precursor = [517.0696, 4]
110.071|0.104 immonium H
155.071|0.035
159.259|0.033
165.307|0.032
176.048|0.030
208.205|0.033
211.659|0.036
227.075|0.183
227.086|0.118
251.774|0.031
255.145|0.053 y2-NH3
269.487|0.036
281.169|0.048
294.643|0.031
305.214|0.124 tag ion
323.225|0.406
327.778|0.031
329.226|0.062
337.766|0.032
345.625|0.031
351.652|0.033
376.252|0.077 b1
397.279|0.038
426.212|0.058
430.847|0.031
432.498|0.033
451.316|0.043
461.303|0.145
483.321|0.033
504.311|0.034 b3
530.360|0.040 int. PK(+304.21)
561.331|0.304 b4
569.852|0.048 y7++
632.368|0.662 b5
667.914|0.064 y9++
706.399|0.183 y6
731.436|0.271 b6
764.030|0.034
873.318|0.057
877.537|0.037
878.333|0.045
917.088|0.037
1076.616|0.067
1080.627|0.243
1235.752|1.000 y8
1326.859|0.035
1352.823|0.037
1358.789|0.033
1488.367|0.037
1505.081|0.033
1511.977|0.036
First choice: (+304.21)-AGAGAVVPK(+304.21)PSHLPR - 99%
Theoretical neutral mass: 2064.2453 Da | Explained intensity: 56% | Backbone bonds with an ion: 8 of 14 | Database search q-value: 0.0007 | Protein's organism: Rattus norvegicus | Neutral mass: 2064.249 Da

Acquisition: This one is from Rattus norvegicus. Digested with trypsin. Acquired on Orbitrap Exploris 480. The peak lists were processed by MaxQuant, which moves fragments of known charge to their 1+ m/z.